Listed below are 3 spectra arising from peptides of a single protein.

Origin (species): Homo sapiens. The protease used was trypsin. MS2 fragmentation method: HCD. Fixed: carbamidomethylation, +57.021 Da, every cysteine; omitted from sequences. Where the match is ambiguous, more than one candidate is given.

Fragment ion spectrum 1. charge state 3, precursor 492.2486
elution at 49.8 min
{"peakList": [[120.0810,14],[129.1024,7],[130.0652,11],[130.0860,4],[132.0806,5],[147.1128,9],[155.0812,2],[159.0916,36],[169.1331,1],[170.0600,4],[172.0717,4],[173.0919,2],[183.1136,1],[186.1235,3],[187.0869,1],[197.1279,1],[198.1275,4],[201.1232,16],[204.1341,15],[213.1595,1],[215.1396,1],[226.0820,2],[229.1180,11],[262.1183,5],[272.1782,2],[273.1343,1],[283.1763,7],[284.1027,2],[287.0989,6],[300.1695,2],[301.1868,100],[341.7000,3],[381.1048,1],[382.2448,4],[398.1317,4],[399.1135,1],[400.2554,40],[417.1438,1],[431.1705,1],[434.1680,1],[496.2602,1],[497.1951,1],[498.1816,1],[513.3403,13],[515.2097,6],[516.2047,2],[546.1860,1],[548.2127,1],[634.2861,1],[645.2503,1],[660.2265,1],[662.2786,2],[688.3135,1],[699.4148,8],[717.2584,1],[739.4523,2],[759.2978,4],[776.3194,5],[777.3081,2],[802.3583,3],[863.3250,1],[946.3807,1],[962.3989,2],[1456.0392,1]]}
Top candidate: VENGDFNWIVPGK [99%]
Ions assigned: {"301.1868": "y3", "400.2554": "y4", "159.0916": "immonium W", "201.1232": "a2", "204.1341": "y2", "120.0810": "immonium F", "513.3403": "y5", "229.1180": "b2", "147.1128": "y1", "699.4148": "y6", "129.1024": "y1-18", "283.1763": "y3-18", "515.2097": "b5", "287.0989": "internal NGD", "776.3194": "b7", "262.1183": "internal FN", "382.2448": "y4-18", "172.0717": "internal NG", "759.2978": "b7-17", "130.0860": "y1-17", "186.1235": "y2-18", "341.7000": "y6-17^2", "272.1782": "internal WI-28", "962.3989": "b8", "300.1695": "internal WI", "662.2786": "b6", "155.0812": "internal PG", "645.2503": "b6-17", "197.1279": "internal VP", "434.1680": "internal NGDF", "169.1331": "internal VP-28", "498.1816": "b5-17", "497.1951": "b5-18", "213.1595": "internal IV", "634.2861": "a6"}

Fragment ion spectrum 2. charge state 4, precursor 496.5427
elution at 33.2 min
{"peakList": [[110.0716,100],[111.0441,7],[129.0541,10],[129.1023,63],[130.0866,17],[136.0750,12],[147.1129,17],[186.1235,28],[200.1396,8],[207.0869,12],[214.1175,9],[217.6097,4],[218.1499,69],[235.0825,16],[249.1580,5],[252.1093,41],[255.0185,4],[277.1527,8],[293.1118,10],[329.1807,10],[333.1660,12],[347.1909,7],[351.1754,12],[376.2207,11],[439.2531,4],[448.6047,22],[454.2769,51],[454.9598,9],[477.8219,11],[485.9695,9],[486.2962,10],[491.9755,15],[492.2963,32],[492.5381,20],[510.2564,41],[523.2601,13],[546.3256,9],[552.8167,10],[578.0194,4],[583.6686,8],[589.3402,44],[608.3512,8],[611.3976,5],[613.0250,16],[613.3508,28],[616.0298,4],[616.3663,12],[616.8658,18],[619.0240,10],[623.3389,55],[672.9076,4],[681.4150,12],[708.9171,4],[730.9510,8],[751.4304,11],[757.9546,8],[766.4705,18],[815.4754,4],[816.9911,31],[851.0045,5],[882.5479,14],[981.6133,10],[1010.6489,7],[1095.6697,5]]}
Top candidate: HNVTAVVRLNKKIYEAK [99%]
Ions assigned: {"110.0716": "immonium H", "218.1499": "y2", "129.1023": "y1-18", "623.3389": "y5", "454.2769": "b12^3", "589.3402": "b15^3", "510.2564": "y4", "252.1093": "b2", "816.9911": "y14^2", "186.1235": "internal NV-28", "616.8658": "b11^2", "766.4705": "y13^2", "147.1129": "y1", "130.0866": "y1-17", "235.0825": "b2-17", "613.0250": "b16^3", "491.9755": "b13^3", "523.2601": "b5", "681.4150": "y11^2", "136.0750": "immonium Y", "333.1660": "b3-18", "351.1754": "b3", "751.4304": "y6", "376.2207": "y6^2", "293.1118": "internal YE", "552.8167": "b10^2", "329.1807": "y3-18", "546.3256": "b14^3", "214.1175": "internal NV", "200.1396": "y2-18", "730.9510": "y12^2", "757.9546": "y13-17^2", "277.1527": "internal IY", "608.3512": "b11-17^2", "347.1909": "y3", "249.1580": "internal IY-28", "616.0298": "y16^3", "439.2531": "b8^2", "578.0194": "y15^3", "672.9076": "y11-17^2", "217.6097": "b4-18^2"}

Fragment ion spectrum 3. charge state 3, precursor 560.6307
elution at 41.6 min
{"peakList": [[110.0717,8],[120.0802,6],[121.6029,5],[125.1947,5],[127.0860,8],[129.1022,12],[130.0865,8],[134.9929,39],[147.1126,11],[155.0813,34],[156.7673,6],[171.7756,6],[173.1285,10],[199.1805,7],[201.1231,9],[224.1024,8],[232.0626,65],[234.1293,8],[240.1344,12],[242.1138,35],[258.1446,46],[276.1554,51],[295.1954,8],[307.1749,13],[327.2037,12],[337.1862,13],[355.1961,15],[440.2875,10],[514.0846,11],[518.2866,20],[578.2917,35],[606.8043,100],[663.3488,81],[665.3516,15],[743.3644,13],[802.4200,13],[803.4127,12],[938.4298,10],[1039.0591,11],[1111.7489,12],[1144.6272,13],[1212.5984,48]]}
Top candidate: PGSIIGPQQHFLEEK [99%]
Ions assigned: {"606.8043": "y10^2", "663.3488": "y11^2", "276.1554": "y2", "1212.5984": "y10", "258.1446": "y2-18", "578.2917": "y9^2", "242.1138": "b3", "155.0813": "b2", "518.2866": "y4", "355.1961": "b4", "665.3516": "y5", "802.4200": "y6", "337.1862": "b4-18", "327.2037": "a4", "129.1022": "y1-18", "147.1126": "y1", "173.1285": "internal SI-28", "201.1231": "internal SI", "110.0717": "immonium H", "127.0860": "a2", "130.0865": "y1-17", "224.1024": "b3-18", "120.0802": "immonium F"}

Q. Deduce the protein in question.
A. Dual specificity protein phosphatase CDC14A (CDC14A, Q9UNH5).

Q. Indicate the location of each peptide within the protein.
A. VENGDFNWIVPGK (175-187), HNVTAVVRLNKKIYEAK (219-235), PGSIIGPQQHFLEEK (313-327).

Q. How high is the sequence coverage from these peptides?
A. Of 594 residues, they cover 45 (8%).